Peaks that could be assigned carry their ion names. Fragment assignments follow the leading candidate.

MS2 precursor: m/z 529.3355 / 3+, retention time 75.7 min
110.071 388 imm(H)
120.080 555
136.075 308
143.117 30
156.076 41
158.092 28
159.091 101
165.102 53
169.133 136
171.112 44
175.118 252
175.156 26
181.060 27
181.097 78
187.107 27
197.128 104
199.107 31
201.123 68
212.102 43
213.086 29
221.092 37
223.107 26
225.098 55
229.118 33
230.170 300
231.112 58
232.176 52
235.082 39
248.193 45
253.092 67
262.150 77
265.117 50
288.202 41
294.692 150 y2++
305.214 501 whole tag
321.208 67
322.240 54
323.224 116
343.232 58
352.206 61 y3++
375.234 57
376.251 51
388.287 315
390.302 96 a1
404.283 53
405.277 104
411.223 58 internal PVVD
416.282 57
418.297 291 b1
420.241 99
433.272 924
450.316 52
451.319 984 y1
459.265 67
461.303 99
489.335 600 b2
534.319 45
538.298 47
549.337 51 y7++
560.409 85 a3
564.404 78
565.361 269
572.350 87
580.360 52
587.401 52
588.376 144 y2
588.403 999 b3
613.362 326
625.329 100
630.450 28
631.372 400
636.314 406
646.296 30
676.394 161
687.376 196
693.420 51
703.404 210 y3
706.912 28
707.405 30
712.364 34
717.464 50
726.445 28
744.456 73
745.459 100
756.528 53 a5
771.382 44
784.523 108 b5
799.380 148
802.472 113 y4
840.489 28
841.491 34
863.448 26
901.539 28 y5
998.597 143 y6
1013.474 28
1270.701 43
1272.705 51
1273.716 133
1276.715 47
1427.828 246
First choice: (+304.21)-LAVPVVDHK(+304.21) (high, 99%)
Chemical formula: C61[13C]14H126N14[15N]4O18
Calculated mass: 1584.9849 Da
Precursor mass error: -0.1 ppm
Bonds covered: 8 of 8
Species: Mus musculus

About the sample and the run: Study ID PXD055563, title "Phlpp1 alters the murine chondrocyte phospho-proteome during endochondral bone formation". Sampled organism(s): Mus musculus. Conditions of this sample: material: chondrocytes; extract: total protein (unenriched); fraction: 02. Digestion of the proteins employed trypsin. Acquisition was done on Orbitrap Fusion Lumos.